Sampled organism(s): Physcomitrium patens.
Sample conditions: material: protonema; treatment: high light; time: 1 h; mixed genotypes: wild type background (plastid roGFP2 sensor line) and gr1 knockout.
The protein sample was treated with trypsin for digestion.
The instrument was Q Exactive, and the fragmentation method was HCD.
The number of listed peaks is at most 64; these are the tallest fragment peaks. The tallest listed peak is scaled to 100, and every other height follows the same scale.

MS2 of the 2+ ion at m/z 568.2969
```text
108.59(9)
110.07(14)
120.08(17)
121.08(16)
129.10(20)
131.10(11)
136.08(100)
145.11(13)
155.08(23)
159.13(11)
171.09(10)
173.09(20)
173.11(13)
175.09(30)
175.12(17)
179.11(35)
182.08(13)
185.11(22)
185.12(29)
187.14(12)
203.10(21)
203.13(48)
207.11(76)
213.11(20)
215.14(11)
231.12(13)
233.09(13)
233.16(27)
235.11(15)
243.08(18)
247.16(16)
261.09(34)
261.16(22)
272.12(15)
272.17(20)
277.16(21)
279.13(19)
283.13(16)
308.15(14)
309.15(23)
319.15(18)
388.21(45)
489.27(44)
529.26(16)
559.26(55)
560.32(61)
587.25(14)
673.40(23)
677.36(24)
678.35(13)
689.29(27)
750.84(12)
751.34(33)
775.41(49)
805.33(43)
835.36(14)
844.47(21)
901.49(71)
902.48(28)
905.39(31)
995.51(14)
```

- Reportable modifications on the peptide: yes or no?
  No, nothing to report.

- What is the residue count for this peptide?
  12 residues.

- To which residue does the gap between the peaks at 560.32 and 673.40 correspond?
  The match is leucine or isoleucine (L/I): gap 113.08, residue mass 113.08.

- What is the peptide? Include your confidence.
  AYGGNLAGSAVR [0.99]

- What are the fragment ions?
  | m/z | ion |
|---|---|
| 136.08 | Imm-Y |
| 175.12 | y1 |
| 207.11 | a2 |
| 235.11 | b2 |
| 489.27 | y5 |
| 559.26 | b6-NH3 |
| 560.32 | y6 |
| 673.40 | y7 |
| 844.47 | y9 |
| 901.49 | y10 |